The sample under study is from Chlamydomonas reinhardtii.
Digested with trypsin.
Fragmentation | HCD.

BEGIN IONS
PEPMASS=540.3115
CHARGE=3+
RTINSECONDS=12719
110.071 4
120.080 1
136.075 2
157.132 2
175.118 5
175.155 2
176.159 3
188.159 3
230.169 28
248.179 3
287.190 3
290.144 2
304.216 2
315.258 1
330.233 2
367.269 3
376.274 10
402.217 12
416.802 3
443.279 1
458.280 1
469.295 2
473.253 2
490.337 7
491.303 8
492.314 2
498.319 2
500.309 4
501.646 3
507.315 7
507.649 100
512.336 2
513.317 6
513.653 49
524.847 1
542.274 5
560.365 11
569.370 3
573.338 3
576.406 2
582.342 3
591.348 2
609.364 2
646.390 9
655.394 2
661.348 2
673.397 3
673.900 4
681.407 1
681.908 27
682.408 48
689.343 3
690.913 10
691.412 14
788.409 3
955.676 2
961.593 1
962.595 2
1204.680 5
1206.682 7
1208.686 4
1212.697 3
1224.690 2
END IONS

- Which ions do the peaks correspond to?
  y1 376.27 | y2^2 367.27 | y3^2 416.80 | y4^2 490.34 | b1 287.19 | b2 402.22 | b3 473.25 | y5-H3PO4^2 524.85 | y6-H3PO4^2 560.37 | b4-H3PO4 542.27 | b5-H3PO4 689.34 | b6-H3PO4 788.41 | b7-H3PO4^2 573.34 | prec-H3PO4^3 507.65 | imm(F) 120.08 | intact tag 230.17

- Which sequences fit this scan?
  [TMT6plex]-GDAS[Phospho]FVK[TMT6plex]K[TMT6plex], probability 99%

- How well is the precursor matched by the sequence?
  From the calculated m/z, 540.3106, an error of +1.7 ppm follows.

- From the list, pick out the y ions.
  y1, y2, y3 and y4.

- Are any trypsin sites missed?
  1, C-terminal to K7.

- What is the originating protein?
  Uncharacterized protein (CHLRE_04g222550v5, A0A2K3DUC2), residues 350 to 357.